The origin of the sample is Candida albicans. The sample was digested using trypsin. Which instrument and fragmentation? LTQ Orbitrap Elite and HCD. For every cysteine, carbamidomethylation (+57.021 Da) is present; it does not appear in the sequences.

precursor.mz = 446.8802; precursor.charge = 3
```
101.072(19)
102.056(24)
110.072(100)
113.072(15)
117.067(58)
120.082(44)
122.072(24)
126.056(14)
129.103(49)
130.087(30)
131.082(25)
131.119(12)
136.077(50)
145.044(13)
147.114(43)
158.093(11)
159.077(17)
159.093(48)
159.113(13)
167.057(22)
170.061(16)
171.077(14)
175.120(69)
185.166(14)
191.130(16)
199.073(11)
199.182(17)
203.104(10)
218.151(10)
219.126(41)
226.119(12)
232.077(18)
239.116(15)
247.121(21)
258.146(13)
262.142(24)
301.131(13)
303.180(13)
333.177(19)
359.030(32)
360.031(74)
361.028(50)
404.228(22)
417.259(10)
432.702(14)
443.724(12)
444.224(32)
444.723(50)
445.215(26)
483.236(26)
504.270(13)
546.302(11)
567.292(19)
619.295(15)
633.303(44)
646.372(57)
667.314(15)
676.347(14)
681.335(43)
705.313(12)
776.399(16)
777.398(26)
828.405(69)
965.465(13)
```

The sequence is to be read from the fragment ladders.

Precursor m/z 446.8802, charge 3+, neutral mass 1337.619 Da.

y series, C-terminal residue first, counted from water plus a proton (19.018):
y1 175.120: +156.102 = R
y2 303.180: +128.060 = Q
y3 404.228: +101.048 = T
y4 567.292: +163.064 = Y
y5 681.335: +114.043 = N
y6 828.405: +147.070 = F
y7 965.465: +137.060 = H
End of the y ladder to MH+: 373.16 = a stretch of undetermined residues

The steps fix [gap 373.16]HFNYTQR, where a mass stands for residues that they leave open.

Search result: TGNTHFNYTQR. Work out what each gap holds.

373.16 = TGNT (calculated 373.160)
Its calculated mass is 1337.611 Da, and the precursor gives 1337.619.

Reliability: 99%
Explained peaks: imm. Q at 101.072 | imm. H at 110.072 | imm. F at 120.082 | a2 at 131.082 | imm. Y at 136.077 | y1-NH3 at 158.093 | b2 at 159.077 | y1 at 175.120 | y2 at 303.180 | y3 at 404.228 | y7++ at 483.236 | y4 at 567.292 | y10++ at 619.295 | y5 at 681.335 | y6 at 828.405 | y7 at 965.465